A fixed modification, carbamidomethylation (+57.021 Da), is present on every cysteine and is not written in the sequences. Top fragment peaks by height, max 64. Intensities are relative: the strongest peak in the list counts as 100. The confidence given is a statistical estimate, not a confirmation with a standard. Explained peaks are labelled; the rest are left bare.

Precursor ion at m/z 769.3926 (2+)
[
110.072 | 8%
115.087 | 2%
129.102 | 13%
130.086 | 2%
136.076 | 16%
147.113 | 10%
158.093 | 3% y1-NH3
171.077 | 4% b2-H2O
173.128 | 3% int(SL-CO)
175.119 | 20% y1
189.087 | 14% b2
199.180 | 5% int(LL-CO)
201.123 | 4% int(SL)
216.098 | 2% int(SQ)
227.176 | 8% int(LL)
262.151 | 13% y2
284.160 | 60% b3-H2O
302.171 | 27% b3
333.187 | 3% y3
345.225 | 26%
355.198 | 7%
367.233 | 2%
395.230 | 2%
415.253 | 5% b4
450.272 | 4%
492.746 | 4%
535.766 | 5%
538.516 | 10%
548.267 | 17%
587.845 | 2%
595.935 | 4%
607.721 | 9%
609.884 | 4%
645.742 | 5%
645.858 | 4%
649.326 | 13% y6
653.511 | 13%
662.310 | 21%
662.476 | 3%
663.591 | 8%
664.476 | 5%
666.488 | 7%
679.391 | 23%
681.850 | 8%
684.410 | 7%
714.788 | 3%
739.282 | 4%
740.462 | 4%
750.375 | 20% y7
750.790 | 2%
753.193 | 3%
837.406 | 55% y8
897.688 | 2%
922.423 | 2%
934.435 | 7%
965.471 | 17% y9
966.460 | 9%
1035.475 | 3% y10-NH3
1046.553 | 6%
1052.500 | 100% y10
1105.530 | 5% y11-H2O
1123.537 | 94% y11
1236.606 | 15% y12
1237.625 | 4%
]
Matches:
  TSLLASQSTTSQASR, probability 0.99
Modified residues: none; Calculated mass: 1536.7744 Da; Precursor mass error: -2.4 ppm; Intensity explained: 62%; Protein's organism: Trypanosoma brucei; Neutral mass: 1536.771 Da

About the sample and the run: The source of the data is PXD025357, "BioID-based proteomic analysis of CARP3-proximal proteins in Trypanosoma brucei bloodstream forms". The sample was obtained from Trypanosoma brucei. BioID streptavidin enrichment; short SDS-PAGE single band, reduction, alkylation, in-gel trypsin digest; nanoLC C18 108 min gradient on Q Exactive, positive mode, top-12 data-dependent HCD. The sample: material: cells; time: bloodstream form. The digest was prepared with trypsin. Instrument used: Q Exactive. Fragment m/z values are singly charged equivalents where a charge could be assigned, and as recorded otherwise.